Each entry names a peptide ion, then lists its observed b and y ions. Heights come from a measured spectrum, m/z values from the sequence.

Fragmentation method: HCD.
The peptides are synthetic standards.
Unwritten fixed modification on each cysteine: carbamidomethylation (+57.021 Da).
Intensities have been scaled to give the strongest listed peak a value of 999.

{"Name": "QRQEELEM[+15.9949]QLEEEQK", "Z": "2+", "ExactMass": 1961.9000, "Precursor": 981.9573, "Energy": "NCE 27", "data": [[147.113, 397, "y1"], [275.171, 735, "y2"], [285.167, 344, "b2"], [404.214, 496, "y3"], [533.257, 999, "y4"], [542.268, 307, "b4"], [662.299, 764, "y5"], [775.383, 383, "y6"], [784.395, 669, "b6"], [844.875, 386, "b13^2+"], [908.905, 738, "b14^2+"], [913.437, 797, "b7"], [1050.477, 335, "y8"], [1188.531, 316, "b9"], [1301.615, 715, "b10"], [1421.646, 345, "y11"], [1430.658, 652, "b11"], [1559.701, 446, "b12"], [1688.743, 774, "b13"]]}

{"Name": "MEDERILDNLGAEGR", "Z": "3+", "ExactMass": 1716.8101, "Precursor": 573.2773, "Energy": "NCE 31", "data": [[175.119, 40, "y1"], [216.614, 8, "y4^2+"], [232.140, 136, "y2"], [261.090, 137, "b2"], [301.666, 26, "y6^2+"], [331.134, 22, "b5^2+"], [361.183, 80, "y3"], [376.117, 16, "b3"], [387.676, 28, "b6^2+"], [432.220, 124, "y4"], [489.242, 999, "y5"], [501.732, 58, "b8^2+"], [558.753, 56, "b9^2+"], [602.326, 132, "y6"], [607.336, 47, "y11^2+"], [615.295, 25, "b10^2+"], [661.261, 42, "b5"], [671.857, 308, "y12^2+"], [716.369, 166, "y7"], [729.371, 564, "y13^2+"], [774.345, 70, "b6"], [793.892, 432, "y14^2+"], [831.396, 91, "y8"], [887.429, 42, "b7"], [944.480, 18, "y9"], [1002.456, 163, "b8"], [1057.564, 12, "y10"], [1116.499, 300, "b9"]]}

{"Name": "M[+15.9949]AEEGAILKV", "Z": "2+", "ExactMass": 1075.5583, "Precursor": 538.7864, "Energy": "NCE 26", "data": [[118.086, 76, "y1"], [219.080, 848, "b2"], [246.181, 964, "y2"], [348.122, 500, "b3"], [359.265, 473, "y3"], [429.750, 15, "y8^2+"], [472.349, 248, "y4"], [477.165, 192, "b4"], [480.247, 127, "b9^2+"], [534.186, 50, "b5"], [543.386, 99, "y5"], [600.408, 513, "y6"], [605.224, 309, "b6"], [718.308, 511, "b7"], [729.451, 713, "y7"], [831.392, 428, "b8"], [858.493, 999, "y8"], [929.530, 357, "y9"], [959.487, 20, "b9"]]}

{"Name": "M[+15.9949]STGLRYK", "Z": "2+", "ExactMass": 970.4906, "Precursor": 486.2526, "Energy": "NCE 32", "data": [[147.113, 999, "y1"], [235.075, 320, "b2"], [310.176, 99, "y2"], [318.695, 57, "y5^2+"], [369.219, 147, "y6^2+"], [466.277, 114, "y3"], [579.361, 120, "y4"], [636.383, 679, "y5"], [662.329, 44, "b6"], [737.430, 624, "y6"], [824.462, 415, "y7"]]}

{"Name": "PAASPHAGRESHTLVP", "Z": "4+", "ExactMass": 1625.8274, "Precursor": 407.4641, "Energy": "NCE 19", "data": [[116.071, 883, "y1"], [169.097, 38, "b2"], [215.139, 113, "y2"], [281.143, 46, "b6^2+"], [400.195, 89, "b12^3+"], [401.879, 58, "y11^3+"], [433.878, 833, "b13^3+"], [471.573, 999, "b14^3+"], [504.595, 526, "b15^3+"], [531.260, 34, "b11^2+"], [561.278, 54, "b6"], [599.789, 40, "b12^2+"], [650.313, 161, "b13^2+"], [706.855, 141, "b14^2+"]]}

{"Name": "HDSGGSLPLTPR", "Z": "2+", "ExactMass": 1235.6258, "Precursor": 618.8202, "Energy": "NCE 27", "data": [[175.119, 18, "y1"], [253.093, 999, "b2"], [271.104, 8, "b6^2+"], [272.172, 102, "y2"], [340.125, 115, "b3"], [373.219, 50, "y3"], [397.147, 38, "b4"], [454.168, 36, "b5"], [486.303, 15, "y4"], [531.764, 8, "b11^2+"], [541.200, 61, "b6"], [550.291, 8, "y11^2+"], [583.356, 350, "y5"], [654.284, 156, "b7"], [696.440, 63, "y6"], [751.337, 9, "b8"], [783.472, 48, "y7"], [840.494, 60, "y8"], [864.421, 37, "b9"], [897.515, 214, "y9"], [965.469, 63, "b10"], [984.547, 887, "y10"], [1099.574, 502, "y11"]]}

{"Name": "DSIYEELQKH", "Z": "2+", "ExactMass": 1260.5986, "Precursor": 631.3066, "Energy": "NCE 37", "data": [[156.077, 999, "y1"], [203.066, 357, "b2"], [284.172, 409, "y2"], [316.150, 190, "b3"], [327.682, 9, "y5^2+"], [392.203, 19, "y6^2+"], [412.230, 157, "y3"], [473.735, 186, "y7^2+"], [479.214, 32, "b4"], [525.314, 162, "y4"], [530.277, 39, "y8^2+"], [573.793, 13, "y9^2+"], [608.256, 15, "b5"], [654.357, 197, "y5"], [737.299, 7, "b6"], [783.400, 279, "y6"], [946.463, 340, "y7"], [1059.547, 26, "y8"]]}

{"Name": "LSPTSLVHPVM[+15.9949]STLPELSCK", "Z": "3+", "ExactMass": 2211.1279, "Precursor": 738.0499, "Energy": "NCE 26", "data": [[147.113, 19, "y1"], [201.123, 326, "b2"], [307.143, 44, "y2"], [367.181, 219, "y6^2+"], [394.175, 87, "y3"], [399.224, 61, "b4"], [423.723, 22, "y7^2+"], [507.260, 63, "y4"], [591.281, 17, "y10^2+"], [599.340, 17, "b6"], [683.855, 18, "b13^2+"], [689.341, 295, "y12^2+"], [733.355, 867, "y6"], [740.397, 19, "b14^2+"], [757.871, 189, "y13^2+"], [807.405, 140, "y14^2+"], [846.439, 110, "y7"], [863.947, 132, "y15^2+"], [907.463, 743, "y16^2+"], [947.487, 17, "y8"], [957.987, 521, "y17^2+"], [1006.513, 999, "y18^2+"], [1034.519, 94, "y9"], [1050.029, 139, "y19^2+"], [1181.554, 89, "y10"], [1377.675, 140, "y12"]]}

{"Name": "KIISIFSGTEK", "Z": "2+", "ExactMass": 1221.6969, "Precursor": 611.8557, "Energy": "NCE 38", "data": [[147.113, 299, "y1"], [242.186, 265, "b2"], [276.155, 260, "y2"], [355.270, 162, "b3"], [377.203, 349, "y3"], [391.208, 7, "y7^2+"], [434.225, 652, "y4"], [442.302, 63, "b4"], [521.257, 999, "y5"], [555.386, 55, "b5"], [668.325, 951, "y6"], [702.455, 28, "b6"], [781.409, 274, "y7"], [846.508, 10, "b8"], [868.441, 729, "y8"], [947.556, 10, "b9"], [981.525, 766, "y9"], [1076.599, 34, "b10"], [1094.609, 175, "y10"]]}

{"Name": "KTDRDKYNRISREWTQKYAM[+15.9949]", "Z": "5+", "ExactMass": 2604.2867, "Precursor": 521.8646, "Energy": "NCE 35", "data": [[166.053, 999, "y1"], [173.092, 246, "b3^2+"], [237.090, 235, "y2"], [400.154, 39, "y3"], [528.249, 32, "y4"], [589.307, 66, "b9^2+"], [616.305, 282, "b5"], [650.670, 94, "b15^3+"], [664.004, 140, "y15^3+"], [693.356, 438, "b16^3+"], [736.054, 131, "b17^3+"], [767.416, 855, "b12^2+"]]}

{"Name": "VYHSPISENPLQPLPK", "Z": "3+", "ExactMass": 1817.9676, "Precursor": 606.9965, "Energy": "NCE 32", "data": [[147.113, 84, "y1"], [227.655, 9, "y4^2+"], [244.166, 965, "y2"], [263.139, 37, "b2"], [292.645, 31, "b5^2+"], [349.187, 22, "b6^2+"], [357.250, 70, "y3"], [392.703, 39, "b7^2+"], [396.753, 769, "y7^2+"], [400.198, 340, "b3"], [453.774, 49, "y8^2+"], [454.302, 883, "y4"], [457.224, 91, "b8^2+"], [487.230, 524, "b4"], [514.246, 105, "b9^2+"], [562.772, 50, "b10^2+"], [582.361, 219, "y5"], [584.283, 85, "b5"], [619.314, 13, "b11^2+"], [695.445, 283, "y6"], [697.367, 311, "b6"], [784.399, 126, "b7"], [792.498, 999, "y7"], [906.541, 122, "y8"], [913.441, 207, "b8"], [1027.484, 280, "b9"], [1035.583, 20, "y9"], [1122.615, 30, "y10"], [1237.621, 17, "b11"], [1365.680, 6, "b12"]]}

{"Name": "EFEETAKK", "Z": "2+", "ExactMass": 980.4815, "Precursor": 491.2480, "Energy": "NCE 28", "data": [[147.113, 614, "y1"], [275.208, 93, "y2"], [277.118, 111, "b2"], [346.245, 186, "y3"], [353.193, 75, "y6^2+"], [426.727, 304, "y7^2+"], [447.293, 410, "y4"], [576.335, 474, "y5"], [705.378, 999, "y6"]]}